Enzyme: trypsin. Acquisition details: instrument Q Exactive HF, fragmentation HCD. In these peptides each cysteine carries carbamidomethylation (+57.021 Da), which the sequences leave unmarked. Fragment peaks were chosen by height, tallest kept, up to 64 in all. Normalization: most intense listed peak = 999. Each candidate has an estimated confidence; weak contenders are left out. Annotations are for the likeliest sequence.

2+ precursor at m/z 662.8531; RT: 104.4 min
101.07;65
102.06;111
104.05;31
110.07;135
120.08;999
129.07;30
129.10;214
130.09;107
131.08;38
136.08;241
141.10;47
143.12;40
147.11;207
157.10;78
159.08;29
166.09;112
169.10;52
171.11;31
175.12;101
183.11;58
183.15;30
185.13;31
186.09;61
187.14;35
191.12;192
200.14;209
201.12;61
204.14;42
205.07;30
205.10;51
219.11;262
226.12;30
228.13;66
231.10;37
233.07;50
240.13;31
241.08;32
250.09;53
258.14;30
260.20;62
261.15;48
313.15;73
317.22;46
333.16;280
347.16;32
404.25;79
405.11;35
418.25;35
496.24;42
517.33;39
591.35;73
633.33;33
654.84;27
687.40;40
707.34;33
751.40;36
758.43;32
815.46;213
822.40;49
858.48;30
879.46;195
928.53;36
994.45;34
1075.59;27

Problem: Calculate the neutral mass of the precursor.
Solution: Subtract 1.00728 from the m/z and multiply the result by 2: 1323.692 Da.

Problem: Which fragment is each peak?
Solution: 147.11: y1 +K; 260.20: y2 +L; 317.22: y3 +G; 404.25: y4 +S; 517.33: y5 +L; 751.40: y7 +SM[+15.9949]; 879.46: y9 +GA; 219.11: b2 +FA; 333.16: b3 +N; 129.10: y1-H2O; 130.09: y1-NH3; 815.46: y9-CH4SO; 191.12: a2; 101.07: int. GA-CO; 129.07: int. GA; 131.08: int. AS-CO; 143.12: int. IG-CO; 159.08: int. AS; 171.11: int. IG; 183.11: int. LS-H2O; 186.09: int. AN; 200.14: int. NI-CO; 201.12: int. LS; 228.13: int. NI; 240.13: int. LSG-H2O; 258.14: int. LSG; 104.05: M immonium; 120.08: F immonium

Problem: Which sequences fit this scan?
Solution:
#1 FANIGASM[+15.9949]LSGLK - near certain, 99%

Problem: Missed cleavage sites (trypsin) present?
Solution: Zero missed sites.

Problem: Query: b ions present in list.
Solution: b2 and b3.

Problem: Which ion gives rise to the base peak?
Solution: For m/z 120.08, the assignment is F immonium: the immonium ion of phenylalanine.